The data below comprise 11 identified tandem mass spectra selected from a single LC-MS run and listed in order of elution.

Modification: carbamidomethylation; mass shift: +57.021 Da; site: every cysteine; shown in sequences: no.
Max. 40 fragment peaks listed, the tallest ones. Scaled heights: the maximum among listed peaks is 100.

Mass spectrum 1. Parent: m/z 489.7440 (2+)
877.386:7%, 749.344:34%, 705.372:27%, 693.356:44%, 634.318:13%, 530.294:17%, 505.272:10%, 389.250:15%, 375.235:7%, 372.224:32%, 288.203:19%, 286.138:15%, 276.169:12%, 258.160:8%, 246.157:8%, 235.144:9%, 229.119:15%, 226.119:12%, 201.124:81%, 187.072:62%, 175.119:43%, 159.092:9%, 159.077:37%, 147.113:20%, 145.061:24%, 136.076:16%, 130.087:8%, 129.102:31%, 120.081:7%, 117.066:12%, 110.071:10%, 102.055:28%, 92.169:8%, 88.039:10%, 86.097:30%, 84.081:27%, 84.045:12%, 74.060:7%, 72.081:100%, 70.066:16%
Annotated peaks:
- V immonium, 72.081
- T immonium, 74.060
- E-H2O immonium, 84.045
- L/I immonium, 86.097
- E immonium, 102.055
- a(2), 117.066
- b(2), 145.061
- y(1), 175.119
- y(2), 276.169
- y(3)-NH3, 372.224
- y(3), 389.250
- y(6), 705.372
Candidates: {"SGEGCVITR": "very high, 99%"}

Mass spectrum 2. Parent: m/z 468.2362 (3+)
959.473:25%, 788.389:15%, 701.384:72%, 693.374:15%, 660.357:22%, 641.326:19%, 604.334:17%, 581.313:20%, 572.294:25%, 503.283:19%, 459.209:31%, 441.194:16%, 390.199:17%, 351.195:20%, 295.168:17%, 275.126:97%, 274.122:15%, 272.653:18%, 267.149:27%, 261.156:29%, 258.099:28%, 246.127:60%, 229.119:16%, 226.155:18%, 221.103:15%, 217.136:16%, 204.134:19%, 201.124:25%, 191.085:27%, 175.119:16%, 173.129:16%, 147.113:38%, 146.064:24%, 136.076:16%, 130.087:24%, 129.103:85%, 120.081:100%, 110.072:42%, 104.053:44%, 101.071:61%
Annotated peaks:
- Q immonium, 101.071
- M immonium, 104.053
- y(1)-H2O, 129.103
- y(1)-NH3, 130.087
- y(1), 147.113
- a(2), 191.085
- y(3), 390.199
- y(8), 959.473
Candidates: {"MSPKPELTEDQK": "high, 90%"}

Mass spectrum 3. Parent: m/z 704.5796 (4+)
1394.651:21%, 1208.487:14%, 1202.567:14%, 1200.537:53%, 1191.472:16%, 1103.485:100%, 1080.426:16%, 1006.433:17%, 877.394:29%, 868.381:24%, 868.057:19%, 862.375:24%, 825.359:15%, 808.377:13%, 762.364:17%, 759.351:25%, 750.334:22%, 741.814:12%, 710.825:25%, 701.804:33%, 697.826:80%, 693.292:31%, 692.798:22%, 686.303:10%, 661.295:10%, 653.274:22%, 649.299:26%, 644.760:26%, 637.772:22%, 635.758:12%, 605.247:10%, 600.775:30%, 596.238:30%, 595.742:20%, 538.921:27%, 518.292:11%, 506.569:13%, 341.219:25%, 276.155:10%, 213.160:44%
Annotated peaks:
- b(2), 213.160
- y(2), 276.155
- b(3), 341.219
- b(12)³⁺, 506.569
- y(4), 518.292
- b(13)³⁺, 538.921
- y(10)²⁺, 600.775
- y(11)²⁺, 649.299
- y(12)²⁺, 697.826
- b(11)²⁺, 710.825
- b(12)²⁺, 759.351
- y(6), 762.364
- y(20)³⁺, 825.359
- y(15)-NH3²⁺, 868.381
- y(7), 877.394
- y(8), 1006.433
- y(9), 1103.485
- y(10), 1200.537
- y(12), 1394.651
Candidates: {"VIQWCTHHKDDPPPPEDDENKEK selected as M+1": "high, 90%"}

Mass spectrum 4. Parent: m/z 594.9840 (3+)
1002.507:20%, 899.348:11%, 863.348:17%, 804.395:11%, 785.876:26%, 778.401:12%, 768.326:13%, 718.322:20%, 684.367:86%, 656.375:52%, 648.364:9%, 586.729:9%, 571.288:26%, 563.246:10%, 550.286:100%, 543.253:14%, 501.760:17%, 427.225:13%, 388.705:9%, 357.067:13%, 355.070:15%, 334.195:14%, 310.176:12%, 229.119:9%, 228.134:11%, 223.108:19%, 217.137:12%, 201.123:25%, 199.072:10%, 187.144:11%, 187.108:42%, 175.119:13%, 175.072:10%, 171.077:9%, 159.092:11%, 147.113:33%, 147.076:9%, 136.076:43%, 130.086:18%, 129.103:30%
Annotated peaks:
- y(1)-H2O, 129.103
- y(1)-NH3, 130.086
- y(1), 147.113
- y(2)-NH3, 201.123
- EV internal, 229.119
- y(7)²⁺, 388.705
- y(9)²⁺, 501.760
- y(10)²⁺, 550.286
- b(5), 571.288
- y(6), 648.364
- a(6), 656.375
- b(6), 684.367
- y(9), 1002.507
Candidates: {"EREVGIPPEQSLETAK": "high, 90%"}

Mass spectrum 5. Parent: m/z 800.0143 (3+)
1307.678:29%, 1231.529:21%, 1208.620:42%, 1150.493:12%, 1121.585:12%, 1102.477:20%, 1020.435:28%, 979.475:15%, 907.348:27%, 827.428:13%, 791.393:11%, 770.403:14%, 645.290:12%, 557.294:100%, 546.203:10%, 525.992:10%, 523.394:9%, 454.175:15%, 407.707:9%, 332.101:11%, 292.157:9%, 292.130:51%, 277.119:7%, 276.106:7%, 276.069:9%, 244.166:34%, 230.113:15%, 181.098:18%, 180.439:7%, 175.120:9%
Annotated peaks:
- y(2), 244.166
- FE internal, 277.119
- CGN internal, 332.101
- b(8)²⁺, 454.175
- y(5), 557.294
- b(6), 645.290
- y(7), 770.403
- y(8), 827.428
- b(8), 907.348
- b(9), 1020.435
- y(10), 1102.477
- y(11), 1231.529
Candidates: {"DSAQKDDM(ox)IFEDCGNVPSEPK": "high, 90%"}

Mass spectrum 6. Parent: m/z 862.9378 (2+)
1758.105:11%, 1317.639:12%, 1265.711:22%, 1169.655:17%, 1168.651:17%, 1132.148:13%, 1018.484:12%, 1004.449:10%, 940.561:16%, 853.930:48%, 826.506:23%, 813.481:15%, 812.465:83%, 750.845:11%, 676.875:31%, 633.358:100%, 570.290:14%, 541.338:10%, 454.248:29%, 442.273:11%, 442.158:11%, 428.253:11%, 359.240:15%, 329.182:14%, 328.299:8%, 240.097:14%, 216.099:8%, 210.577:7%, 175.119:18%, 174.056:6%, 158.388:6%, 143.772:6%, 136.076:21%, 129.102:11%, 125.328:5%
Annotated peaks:
- y(1), 175.119
- b(2)-H2O, 240.097
- y(3), 359.240
- b(4)-H2O, 442.158
- PPMK internal, 454.248
- y(12)²⁺, 633.358
- y(13)²⁺, 676.875
- y(8), 812.465
- precursor-H2O²⁺, 853.930
- y(9), 940.561
- y(11), 1168.651
- y(11) iso1, 1169.655
- y(12), 1265.711
Candidates: {"EQDSPPMKPGALDAIR": "high, 90%"}

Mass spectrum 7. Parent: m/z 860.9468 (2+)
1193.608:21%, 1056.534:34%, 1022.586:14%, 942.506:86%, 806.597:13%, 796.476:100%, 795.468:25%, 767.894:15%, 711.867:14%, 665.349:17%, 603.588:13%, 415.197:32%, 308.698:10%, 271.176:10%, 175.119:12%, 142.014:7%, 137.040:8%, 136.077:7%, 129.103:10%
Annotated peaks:
- y(1), 175.119
- b(3), 415.197
- b(5), 665.349
- y(14)²⁺, 767.894
- y(9), 942.506
- y(10), 1056.534
- y(11), 1193.608
Candidates: {"WIDIHNPATNEVVGR": "high, 90%"}

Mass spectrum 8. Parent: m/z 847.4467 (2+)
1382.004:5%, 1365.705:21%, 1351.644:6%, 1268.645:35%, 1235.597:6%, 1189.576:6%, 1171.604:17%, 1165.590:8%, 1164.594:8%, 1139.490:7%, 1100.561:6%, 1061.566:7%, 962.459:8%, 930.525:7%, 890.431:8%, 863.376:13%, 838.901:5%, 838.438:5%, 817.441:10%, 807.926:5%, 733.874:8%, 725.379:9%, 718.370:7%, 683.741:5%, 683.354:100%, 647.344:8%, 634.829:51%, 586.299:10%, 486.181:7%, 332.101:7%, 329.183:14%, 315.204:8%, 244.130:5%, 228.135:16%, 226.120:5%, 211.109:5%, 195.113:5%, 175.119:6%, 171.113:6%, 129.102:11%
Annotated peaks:
- GL internal, 171.113
- y(1), 175.119
- PP internal, 195.113
- b(2)-NH3, 211.109
- b(2), 228.135
- b(3), 329.183
- y(11)²⁺, 586.299
- y(12)²⁺, 634.829
- y(13)²⁺, 683.354
- y(14)²⁺, 733.874
- precursor-H2O²⁺, 838.438
- y(8), 890.431
- y(11), 1171.604
- y(12), 1268.645
- y(13), 1365.705
Candidates: {"LNTPPPLAEEEGLASR": "high, 90%"}

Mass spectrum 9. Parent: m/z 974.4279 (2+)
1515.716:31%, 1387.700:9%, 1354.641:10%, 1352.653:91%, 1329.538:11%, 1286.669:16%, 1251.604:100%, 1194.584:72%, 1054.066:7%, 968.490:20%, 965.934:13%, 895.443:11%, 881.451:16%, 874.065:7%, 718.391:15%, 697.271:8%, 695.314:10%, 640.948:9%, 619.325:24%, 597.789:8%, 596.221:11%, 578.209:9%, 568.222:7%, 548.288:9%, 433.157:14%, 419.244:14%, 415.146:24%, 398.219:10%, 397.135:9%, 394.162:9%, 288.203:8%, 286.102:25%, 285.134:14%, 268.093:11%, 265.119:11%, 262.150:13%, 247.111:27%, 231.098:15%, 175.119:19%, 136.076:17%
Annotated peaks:
- Y immonium, 136.076
- y(1), 175.119
- TE internal, 231.098
- YT internal, 265.119
- b(3)-H2O, 286.102
- y(2), 288.203
- TEY internal, 394.162
- b(4)-H2O, 415.146
- y(3), 419.244
- b(4), 433.157
- y(4), 548.288
- a(5), 568.222
- b(5)-H2O, 578.209
- b(5), 596.221
- y(10)²⁺, 597.789
- y(5), 619.325
- b(6), 697.271
- y(6), 718.391
- y(7), 881.451
- y(8), 968.490
- y(10), 1194.584
- y(11), 1251.604
- b(12), 1329.538
- y(12), 1352.653
- y(13), 1515.716
Candidates: {"DSTEYTGPESYVAEMIR": "high, 90%"}

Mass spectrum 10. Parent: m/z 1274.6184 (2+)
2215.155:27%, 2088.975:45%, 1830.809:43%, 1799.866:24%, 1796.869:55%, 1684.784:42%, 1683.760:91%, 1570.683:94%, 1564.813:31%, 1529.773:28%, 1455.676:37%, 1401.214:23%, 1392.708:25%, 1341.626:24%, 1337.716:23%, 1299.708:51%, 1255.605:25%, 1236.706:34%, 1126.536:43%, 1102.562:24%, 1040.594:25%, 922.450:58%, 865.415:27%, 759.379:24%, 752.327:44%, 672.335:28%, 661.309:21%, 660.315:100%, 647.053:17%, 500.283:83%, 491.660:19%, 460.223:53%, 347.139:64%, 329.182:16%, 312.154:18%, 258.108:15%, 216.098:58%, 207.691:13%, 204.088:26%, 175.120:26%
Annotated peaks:
- y(1), 175.120
- b(2), 216.098
- b(3), 347.139
- b(4), 460.223
- y(4), 500.283
- y(5), 660.315
- b(6), 752.327
- y(6), 759.379
- b(7), 865.415
- y(7), 922.450
- y(9), 1126.536
- y(11), 1341.626
- y(12), 1455.676
- y(13), 1570.683
- y(14), 1683.760
- y(15), 1796.869
- y(17), 2088.975
Candidates: {"SQMIYEIIDNSQGFYVCPVER": "high, 90%"}

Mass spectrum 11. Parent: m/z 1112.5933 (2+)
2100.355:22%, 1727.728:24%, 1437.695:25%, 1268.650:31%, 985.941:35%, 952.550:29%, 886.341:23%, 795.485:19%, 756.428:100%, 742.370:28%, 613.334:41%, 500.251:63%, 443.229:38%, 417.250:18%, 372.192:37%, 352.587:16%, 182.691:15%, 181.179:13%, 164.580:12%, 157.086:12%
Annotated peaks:
- b(3), 372.192
- y(3), 417.250
- b(4), 443.229
- b(5), 500.251
- b(6), 613.334
- y(6), 756.428
- y(8), 952.550
- y(11), 1268.650
Candidates: {"(pyro)-QFIAGLTELNDSPVPLELER": "high, 90%"}

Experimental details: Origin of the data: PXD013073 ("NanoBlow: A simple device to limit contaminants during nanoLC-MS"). organism=Mus musculus. Conditions of this sample: material: brain tryptic digest; dose: 100 ng peptide injected. Peptides were produced with trypsin as the protease. The peptide ions were fragmented by HCD; the mass spectrometer was Q Exactive.